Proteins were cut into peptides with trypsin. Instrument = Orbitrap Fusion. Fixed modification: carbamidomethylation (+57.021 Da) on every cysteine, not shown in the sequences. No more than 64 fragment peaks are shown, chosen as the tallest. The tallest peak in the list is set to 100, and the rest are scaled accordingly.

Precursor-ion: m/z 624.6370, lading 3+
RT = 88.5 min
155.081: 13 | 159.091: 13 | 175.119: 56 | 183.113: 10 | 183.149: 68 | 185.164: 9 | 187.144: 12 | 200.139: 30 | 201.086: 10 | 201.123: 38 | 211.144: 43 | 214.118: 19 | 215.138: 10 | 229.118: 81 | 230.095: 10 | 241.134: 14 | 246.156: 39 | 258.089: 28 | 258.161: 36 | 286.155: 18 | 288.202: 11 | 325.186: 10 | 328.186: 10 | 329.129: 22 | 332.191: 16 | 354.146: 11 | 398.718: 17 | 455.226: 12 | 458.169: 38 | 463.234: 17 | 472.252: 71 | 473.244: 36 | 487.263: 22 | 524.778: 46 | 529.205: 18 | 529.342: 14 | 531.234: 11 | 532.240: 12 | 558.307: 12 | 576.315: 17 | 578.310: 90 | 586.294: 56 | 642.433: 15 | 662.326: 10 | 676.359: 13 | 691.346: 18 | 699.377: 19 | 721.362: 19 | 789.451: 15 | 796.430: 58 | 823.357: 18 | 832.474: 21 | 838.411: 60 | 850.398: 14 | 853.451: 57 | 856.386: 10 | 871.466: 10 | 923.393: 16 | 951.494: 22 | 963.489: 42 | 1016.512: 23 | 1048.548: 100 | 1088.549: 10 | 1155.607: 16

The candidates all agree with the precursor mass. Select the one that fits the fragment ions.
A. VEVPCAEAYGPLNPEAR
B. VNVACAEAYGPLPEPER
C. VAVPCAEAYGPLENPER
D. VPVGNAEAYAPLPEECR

VEVPCAEAYGPLNPEAR, candidate A.

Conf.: high
Labelled peaks: 175.119 y1 | 246.156 y2 | 472.252 y4 | 586.294 y5 | 699.377 y6 | 796.430 y7 | 398.718 y7++ | 853.451 y8 | 1016.512 y9 | 229.118 b2 | 328.186 b3 | 856.386 b8 | 455.226 y4-NH3 | 201.123 a2 | 325.186 internal PLN | 329.129 internal PCA | 458.169 internal PCAE | 529.205 internal PCAEA
Probable co-eluting peptide: WVLEYAPGSAR (2+, m/z 624.82): 286.155 b2 | 487.263 y5 | 691.346 b5 | 721.362 y7 | 850.398 y8 | 963.489 y9